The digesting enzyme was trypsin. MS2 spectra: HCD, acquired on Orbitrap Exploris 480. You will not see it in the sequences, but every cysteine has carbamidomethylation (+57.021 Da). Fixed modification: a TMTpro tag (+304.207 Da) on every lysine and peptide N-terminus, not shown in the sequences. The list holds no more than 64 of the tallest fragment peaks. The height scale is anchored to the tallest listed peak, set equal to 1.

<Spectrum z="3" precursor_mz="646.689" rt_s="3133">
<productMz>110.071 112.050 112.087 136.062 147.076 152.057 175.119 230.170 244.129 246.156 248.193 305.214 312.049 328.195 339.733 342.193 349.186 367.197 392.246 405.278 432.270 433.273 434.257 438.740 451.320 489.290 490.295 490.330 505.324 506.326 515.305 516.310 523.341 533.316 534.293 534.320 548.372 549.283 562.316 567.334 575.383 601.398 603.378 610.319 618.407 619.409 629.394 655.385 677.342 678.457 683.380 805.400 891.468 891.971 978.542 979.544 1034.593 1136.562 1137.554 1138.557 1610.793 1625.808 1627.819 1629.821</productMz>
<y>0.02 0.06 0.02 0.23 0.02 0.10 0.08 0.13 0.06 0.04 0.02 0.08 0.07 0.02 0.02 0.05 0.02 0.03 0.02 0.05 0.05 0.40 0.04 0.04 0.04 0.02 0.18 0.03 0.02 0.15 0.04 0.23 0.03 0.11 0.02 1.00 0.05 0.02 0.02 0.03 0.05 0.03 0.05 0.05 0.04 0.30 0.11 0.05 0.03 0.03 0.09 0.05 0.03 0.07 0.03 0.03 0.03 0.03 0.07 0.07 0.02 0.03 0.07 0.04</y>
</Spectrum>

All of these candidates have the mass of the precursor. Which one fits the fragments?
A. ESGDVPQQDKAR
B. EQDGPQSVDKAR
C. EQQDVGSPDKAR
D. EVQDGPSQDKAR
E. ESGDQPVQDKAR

C - EQQDVGSPDKAR. Matched b and y ions stand at 5 for A, 8 for B, 10 for C, 6 for D and 5 for E.

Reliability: 99%
Labelled peaks: immonium R-NH3 (112.09) | y1+ (175.12) | internal VGS (244.13) | y2+ (246.16) | tag ion (305.21) | y3++ (339.73) | b1+ (434.26) | y6++ (489.29) | a2+ (534.32) | b2+ (562.32) | y8++ (567.33) | y3+ (678.46) | b4+ (805.40) | y7+ (1034.59)